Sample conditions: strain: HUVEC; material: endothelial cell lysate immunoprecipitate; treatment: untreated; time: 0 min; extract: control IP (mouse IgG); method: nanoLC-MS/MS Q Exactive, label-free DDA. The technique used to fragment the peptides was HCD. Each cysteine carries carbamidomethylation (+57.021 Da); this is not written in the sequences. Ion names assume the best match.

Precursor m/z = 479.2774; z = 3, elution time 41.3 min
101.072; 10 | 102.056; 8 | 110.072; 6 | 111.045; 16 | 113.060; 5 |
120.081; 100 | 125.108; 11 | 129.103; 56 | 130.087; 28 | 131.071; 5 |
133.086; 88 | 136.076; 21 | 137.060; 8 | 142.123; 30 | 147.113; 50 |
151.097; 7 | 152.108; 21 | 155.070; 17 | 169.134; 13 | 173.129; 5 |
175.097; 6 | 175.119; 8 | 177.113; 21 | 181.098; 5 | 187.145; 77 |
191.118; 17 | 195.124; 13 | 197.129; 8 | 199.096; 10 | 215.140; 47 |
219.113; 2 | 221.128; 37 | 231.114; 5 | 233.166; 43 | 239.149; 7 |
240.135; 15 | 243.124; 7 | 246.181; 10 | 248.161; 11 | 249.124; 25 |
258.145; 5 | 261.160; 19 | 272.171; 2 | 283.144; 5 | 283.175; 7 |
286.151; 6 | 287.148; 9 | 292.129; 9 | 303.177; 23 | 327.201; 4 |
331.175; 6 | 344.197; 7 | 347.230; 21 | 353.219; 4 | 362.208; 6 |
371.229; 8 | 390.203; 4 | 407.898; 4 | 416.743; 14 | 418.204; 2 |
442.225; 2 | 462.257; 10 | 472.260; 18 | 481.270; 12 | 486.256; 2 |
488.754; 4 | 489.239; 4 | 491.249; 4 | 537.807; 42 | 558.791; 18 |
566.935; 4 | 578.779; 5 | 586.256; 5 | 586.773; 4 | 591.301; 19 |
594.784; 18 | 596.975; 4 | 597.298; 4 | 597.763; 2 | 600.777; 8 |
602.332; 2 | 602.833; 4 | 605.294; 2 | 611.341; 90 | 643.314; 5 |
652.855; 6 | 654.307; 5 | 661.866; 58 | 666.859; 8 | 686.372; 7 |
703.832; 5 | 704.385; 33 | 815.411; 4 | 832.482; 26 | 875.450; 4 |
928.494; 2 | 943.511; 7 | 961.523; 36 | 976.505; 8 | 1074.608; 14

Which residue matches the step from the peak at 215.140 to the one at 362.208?
The residue mass of phenylalanine (F) is 147.068, which matches the gap of 147.068.

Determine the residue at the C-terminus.
Lysine, K.

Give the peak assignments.
147.113 = y1; 246.181 = y2; 347.230 = y3; 462.257 = y4; 591.301 = y5; 704.385 = y6; 832.482 = y7; 416.743 = y7^2; 961.523 = y8; 481.270 = y8^2; 1074.608 = y9; 537.807 = y9^2; 611.341 = y10^2; 407.898 = y10^3; 661.866 = y11^2; 215.140 = b2; 362.208 = b3; 129.103 = y1-H2O; 130.087 = y1-NH3; 287.148 = y5-H2O^2; 686.372 = y6-H2O; 943.511 = y8-H2O; 472.260 = y8-H2O^2; 602.332 = y10-H2O^2; 602.833 = y10-NH3^2; 652.855 = y11-H2O^2; 197.129 = b2-H2O; 344.197 = b3-H2O; 187.145 = a2; 221.128 = internal-TF-CO; 231.114 = internal-TF-H2O; 233.166 = internal-FL-CO; 240.135 = internal-EK-H2O; 249.124 = internal-TF; 258.145 = internal-EK; 261.160 = internal-FL; 353.219 = internal-LEK-H2O; 371.229 = internal-LEK; 390.203 = internal-FLE; 486.256 = internal-KLED; 491.249 = internal-TFLE; 102.056 = imm E; 120.081 = imm F

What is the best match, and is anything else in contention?
LTFLEKLEDTVK
Chance of being right: 0.99